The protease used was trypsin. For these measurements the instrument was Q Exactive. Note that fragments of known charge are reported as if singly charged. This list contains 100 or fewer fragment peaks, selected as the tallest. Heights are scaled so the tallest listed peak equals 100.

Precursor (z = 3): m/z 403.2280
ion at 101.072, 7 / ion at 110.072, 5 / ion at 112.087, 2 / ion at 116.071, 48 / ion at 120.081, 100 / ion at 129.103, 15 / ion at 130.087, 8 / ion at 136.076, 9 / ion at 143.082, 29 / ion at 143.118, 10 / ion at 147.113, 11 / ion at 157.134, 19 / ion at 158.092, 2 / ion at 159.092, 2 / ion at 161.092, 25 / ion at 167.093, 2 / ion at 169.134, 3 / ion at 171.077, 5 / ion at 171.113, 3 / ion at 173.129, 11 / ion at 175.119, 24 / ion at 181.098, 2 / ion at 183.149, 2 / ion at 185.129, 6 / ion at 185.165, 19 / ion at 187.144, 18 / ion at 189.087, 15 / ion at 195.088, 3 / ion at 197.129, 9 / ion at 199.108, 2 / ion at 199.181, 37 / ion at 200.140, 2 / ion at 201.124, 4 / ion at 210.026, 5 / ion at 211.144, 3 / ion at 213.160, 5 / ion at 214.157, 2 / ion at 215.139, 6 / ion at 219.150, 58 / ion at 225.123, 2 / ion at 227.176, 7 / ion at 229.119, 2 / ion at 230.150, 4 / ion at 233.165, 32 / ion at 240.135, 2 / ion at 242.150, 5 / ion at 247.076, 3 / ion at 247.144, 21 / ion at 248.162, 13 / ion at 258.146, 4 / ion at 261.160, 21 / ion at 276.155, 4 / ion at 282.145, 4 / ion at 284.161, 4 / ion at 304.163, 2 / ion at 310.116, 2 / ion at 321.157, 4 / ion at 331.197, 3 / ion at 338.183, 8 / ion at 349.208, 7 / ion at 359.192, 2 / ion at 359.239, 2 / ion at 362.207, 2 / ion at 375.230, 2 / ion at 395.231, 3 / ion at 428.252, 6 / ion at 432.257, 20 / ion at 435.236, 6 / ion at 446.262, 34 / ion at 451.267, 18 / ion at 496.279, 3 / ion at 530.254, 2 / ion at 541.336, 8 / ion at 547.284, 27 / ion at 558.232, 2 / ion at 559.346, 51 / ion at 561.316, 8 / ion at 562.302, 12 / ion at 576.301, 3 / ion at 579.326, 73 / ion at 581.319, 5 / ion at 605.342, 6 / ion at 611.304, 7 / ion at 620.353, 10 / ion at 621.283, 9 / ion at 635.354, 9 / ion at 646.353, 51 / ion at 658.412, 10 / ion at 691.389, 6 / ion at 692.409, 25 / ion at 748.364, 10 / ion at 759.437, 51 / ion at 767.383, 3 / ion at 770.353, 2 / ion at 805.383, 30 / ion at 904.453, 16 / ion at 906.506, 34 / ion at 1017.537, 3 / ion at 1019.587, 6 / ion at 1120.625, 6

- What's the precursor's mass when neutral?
  Result 1206.662 Da; calc: (m/z − 1.00728) × 3.

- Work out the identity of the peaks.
  175.119 -> y1; 304.163 -> y2; 432.257 -> y3; 547.284 -> y4; 646.353 -> y5; 759.437 -> y6; 906.506 -> y7; 1019.587 -> y8; 189.087 -> b2; 158.092 -> y1-NH3; 530.254 -> y4-NH3; 171.077 -> b2-H2O; 284.161 -> b3-H2O; 161.092 -> a2; 362.207 -> int(TLF); 112.087 -> imm(R-NH3); 120.081 -> imm(F)

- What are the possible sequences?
  STLFLVDKER (prob. 99%)

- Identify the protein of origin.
  Phosphodiesterase (Tb09.160.3590, Q38F46), residues 428 to 437; number of other genes with the same peptide: 1.

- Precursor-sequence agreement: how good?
  Using the theoretical m/z of 403.2276, one obtains an error of +1.1 ppm.

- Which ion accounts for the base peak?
  The ion at m/z 120.081 is imm(F), corresponding to the immonium ion of phenylalanine.